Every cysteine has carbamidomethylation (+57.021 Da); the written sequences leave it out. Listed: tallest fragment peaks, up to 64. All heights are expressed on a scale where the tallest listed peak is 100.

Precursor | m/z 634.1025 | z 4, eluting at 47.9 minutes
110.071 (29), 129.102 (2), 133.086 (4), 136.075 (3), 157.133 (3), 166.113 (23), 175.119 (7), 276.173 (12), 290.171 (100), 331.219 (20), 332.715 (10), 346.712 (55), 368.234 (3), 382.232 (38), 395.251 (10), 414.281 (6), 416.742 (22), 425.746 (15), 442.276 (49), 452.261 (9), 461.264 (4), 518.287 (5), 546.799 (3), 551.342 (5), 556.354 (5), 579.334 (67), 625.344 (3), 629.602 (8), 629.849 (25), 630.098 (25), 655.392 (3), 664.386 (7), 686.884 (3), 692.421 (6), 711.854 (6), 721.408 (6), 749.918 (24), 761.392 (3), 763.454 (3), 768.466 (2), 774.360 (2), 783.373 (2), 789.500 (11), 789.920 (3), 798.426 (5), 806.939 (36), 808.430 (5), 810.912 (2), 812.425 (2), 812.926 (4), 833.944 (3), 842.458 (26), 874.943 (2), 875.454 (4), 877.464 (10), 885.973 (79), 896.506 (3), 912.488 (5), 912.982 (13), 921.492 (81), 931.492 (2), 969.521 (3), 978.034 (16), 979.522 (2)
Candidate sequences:
* RTALHLASANGNSEVVQLLLDRR (0.99)
Chemical formula: C107H185N37O34
Monoisotopic mass: 2532.3885 Da
Mass error: -3.0 ppm
Order not fixed by the main ion series: R1-L4, S13-E14, V16-L18, L19-D21
Peak annotations: y1 +R at 175.119, y2 +R at 331.219, y2++ at 166.113, y9++ at 556.354, y11++ +SE at 664.386, y12++ +N at 721.408, y13++ +G at 749.918, y14++ +N at 806.939, y15++ +A at 842.458, y16++ +S at 885.973, y17++ +A at 921.492, y18++ +L at 978.034, b4 at 442.276, b5 +H at 579.334, b5++ at 290.171, b6 +L at 692.421, b6++ at 346.712, b7 +A at 763.454, b7++ at 382.232, b8++ +S at 425.746, b9++ +A at 461.264, b10++ +N at 518.287, b11++ +G at 546.799, b14++ +NSE at 711.854, b15++ +V at 761.392, b18++ +VQL at 931.492, y5-NH3 at 655.392, y6-NH3 at 768.466, y14-NH3++ at 798.426, y15-NH3++ at 833.944, y16-NH3++ at 877.464, y17-H2O++ at 912.488, y17-NH3++ at 912.982, y18-NH3++ at 969.521, b8-H2O++ at 416.742, b9-H2O++ at 452.261, b19-NH3++ at 979.522, a4 at 414.281, a5 at 551.342, precursor-H2O++++ at 629.602, precursor-NH3++++ at 629.849, imm. H at 110.071, precursor-NH3++++ M+1 at 630.098

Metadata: The sample comes from Homo sapiens. The enzyme used for digestion was trypsin. Fragmentation technique: HCD.